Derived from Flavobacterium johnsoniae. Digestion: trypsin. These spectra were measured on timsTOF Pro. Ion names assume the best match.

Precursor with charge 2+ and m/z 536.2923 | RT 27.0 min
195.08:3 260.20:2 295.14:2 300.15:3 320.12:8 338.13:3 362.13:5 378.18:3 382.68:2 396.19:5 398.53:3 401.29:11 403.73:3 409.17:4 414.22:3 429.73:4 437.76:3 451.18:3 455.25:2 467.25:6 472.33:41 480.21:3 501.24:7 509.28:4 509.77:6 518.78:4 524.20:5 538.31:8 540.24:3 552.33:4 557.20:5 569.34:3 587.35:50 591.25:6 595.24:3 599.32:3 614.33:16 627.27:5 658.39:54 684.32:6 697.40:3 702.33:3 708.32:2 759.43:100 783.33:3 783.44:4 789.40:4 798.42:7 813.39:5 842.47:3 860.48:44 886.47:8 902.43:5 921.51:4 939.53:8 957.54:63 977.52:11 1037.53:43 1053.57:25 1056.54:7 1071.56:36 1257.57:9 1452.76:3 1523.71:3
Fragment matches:
401.29,y3
472.33,y4
587.35,y5
658.39,y6
759.43,y7
860.48,y8
957.54,y9
569.34,y5-18
842.47,y8-18
939.53,y9-18
195.08,b2-17
295.14,b3-18
396.19,b4-18
Rank 1: NPTTADALLR - high
Elemental formula: C45H78N14O16
Precursor error: -1.8 ppm
Backbone bonds with an ion: 7 of 9
Protein match: DNA topoisomerase (ATP-hydrolyzing) (SAMN05444388_105218, A0A1M5P320)
Observed mass: 1070.570 Da